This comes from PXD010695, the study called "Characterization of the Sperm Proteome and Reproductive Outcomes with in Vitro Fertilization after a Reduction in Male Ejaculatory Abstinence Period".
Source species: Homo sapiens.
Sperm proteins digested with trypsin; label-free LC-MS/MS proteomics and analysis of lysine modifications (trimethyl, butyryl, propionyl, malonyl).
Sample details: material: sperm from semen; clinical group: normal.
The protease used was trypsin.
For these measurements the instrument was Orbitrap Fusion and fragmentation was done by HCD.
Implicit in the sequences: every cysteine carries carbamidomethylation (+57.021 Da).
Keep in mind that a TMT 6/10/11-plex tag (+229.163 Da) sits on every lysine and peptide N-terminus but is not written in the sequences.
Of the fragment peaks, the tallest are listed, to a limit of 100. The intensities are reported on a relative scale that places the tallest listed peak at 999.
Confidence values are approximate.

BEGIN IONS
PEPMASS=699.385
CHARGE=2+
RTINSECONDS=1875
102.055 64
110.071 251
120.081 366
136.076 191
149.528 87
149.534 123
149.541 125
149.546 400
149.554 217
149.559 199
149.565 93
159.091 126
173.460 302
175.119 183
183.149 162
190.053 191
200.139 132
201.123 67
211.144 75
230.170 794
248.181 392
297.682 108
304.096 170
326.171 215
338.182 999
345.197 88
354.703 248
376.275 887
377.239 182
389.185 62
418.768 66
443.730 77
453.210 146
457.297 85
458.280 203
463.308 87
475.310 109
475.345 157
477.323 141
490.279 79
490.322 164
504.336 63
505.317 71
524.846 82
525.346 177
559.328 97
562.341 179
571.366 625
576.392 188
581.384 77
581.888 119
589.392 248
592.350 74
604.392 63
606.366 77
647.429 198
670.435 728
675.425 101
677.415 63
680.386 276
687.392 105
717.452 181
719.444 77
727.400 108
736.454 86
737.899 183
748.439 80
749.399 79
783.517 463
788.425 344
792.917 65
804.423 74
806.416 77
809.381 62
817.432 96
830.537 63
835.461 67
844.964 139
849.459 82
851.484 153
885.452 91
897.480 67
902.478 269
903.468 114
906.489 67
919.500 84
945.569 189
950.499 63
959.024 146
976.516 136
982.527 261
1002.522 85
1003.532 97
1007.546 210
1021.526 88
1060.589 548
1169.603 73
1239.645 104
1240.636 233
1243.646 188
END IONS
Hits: {"FLVQLDDYR": "99%"}
Molecular formula: C62[13C]4H101N14[15N]O18 | Monoisotopic mass: 1396.7554 Da | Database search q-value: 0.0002 | Taxon: Homo sapiens | Residues whose order the peaks leave open: none
Annotated peaks: 120.08 = Imm-F; 136.08 = Imm-Y; 175.12 = y1+; 230.17 = intact tag; 338.18 = y2+; 377.24 = b1+; 453.21 = y3+; 490.32 = b2+; 589.39 = b3+; 717.45 = b4+; 809.38 = y6+; 830.54 = b5+; 945.57 = b6+; 1003.53 = y8-H2O+; 1021.53 = y8+; 1060.59 = b7+